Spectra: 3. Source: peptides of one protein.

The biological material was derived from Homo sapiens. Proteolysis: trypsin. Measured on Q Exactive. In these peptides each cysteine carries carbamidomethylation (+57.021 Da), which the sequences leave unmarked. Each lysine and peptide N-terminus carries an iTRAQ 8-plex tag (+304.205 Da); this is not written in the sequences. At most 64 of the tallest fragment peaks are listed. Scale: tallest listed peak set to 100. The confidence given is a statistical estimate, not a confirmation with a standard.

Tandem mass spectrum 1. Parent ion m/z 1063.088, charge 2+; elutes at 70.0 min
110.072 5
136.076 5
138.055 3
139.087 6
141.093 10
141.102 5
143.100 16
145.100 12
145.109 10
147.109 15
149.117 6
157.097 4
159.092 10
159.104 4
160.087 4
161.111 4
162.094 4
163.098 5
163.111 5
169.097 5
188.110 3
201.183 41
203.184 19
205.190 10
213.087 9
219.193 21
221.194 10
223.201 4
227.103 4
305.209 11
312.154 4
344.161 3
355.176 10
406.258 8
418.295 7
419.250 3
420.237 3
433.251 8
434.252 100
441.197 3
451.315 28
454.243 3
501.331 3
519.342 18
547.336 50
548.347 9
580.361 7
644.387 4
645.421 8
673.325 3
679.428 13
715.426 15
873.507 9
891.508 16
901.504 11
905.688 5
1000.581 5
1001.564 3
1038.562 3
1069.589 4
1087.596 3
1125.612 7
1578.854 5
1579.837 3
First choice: ELPAWVSFPDVEK
Probability: 0.99
Explained peaks: 141.102 PA-CO internal | 159.092 imm(W) | 169.097 PA internal | 213.087 PD internal | 305.209 whole tag | 312.154 PDV internal | 355.176 PAW internal | 406.258 a1+ | 434.252 b1+ | 441.197 PDVE internal | 451.315 y1+ | 454.243 PAWV internal | 519.342 a2+ | 547.336 b2+ | 580.361 y2+ | 644.387 b3+ | 679.428 y3+ | 715.426 b4+ | 873.507 y5-H2O+ | 891.508 y5+ | 901.504 b5+ | 1000.581 b6+ | 1038.562 y6+ | 1069.589 b7-H2O+ | 1087.596 b7+ | 1125.612 y7+ | 1578.854 y11+

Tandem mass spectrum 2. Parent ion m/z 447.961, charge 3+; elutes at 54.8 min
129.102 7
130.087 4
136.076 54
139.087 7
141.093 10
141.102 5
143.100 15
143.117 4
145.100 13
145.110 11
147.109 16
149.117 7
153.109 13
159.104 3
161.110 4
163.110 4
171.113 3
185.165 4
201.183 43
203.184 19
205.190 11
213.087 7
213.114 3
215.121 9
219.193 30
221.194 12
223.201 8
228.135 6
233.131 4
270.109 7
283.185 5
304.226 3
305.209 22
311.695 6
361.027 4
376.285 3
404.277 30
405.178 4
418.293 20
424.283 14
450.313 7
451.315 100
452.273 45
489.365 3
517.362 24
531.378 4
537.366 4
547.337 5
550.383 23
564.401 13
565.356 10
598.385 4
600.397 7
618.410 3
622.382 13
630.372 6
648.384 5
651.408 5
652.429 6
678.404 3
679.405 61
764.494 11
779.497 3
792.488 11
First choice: FLGGLVK
Probability: 0.99
Explained peaks: 228.135 LGG internal | 305.209 whole tag | 424.283 a1+ | 451.315 y1+ | 537.366 a2+ | 550.383 y2+ | 565.356 b2+ | 622.382 b3+ | 651.408 a4+ | 679.405 b4+ | 764.494 a5+ | 792.488 b5+

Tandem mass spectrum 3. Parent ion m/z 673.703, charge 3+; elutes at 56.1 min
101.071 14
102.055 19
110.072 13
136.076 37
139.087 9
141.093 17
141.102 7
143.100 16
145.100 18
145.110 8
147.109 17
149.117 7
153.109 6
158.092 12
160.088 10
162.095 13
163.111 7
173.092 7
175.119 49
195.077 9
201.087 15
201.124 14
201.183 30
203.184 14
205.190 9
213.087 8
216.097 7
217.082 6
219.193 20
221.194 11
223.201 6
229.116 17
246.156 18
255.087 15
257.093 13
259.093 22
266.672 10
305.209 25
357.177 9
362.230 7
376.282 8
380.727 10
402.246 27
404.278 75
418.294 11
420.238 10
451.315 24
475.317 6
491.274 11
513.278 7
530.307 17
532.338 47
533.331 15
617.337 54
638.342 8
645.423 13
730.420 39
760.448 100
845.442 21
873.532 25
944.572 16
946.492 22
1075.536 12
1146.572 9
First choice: VQLDLAETDLSQGVAR
Probability: 0.99
Explained peaks: 101.071 imm(Q) | 102.055 imm(E) | 158.092 y1-NH3+ | 173.092 AE-CO internal | 175.119 y1+ | 201.087 AE internal | 201.124 LS internal | 216.097 SQ internal | 217.082 TD internal | 229.116 LD internal | 246.156 y2+ | 357.177 QLD internal | 376.282 a1+ | 402.246 y4+ | 404.278 b1+ | 513.278 y5-NH3+ | 530.307 y5+ | 532.338 b2+ | 617.337 y6+ | 645.423 b3+ | 730.420 y7+ | 760.448 b4+ | 845.442 y8+ | 873.532 b5+ | 944.572 b6+ | 946.492 y9+ | 1075.536 y10+ | 1146.572 y11+

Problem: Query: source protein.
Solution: Extended synaptotagmin-1 (ESYT1, Q9BSJ8).

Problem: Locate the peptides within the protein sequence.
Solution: ELPAWVSFPDVEK (126-138), FLGGLVK (665-671), VQLDLAETDLSQGVAR (1076-1091).

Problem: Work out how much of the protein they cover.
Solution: 3% of the sequence (36 out of 1104 residues).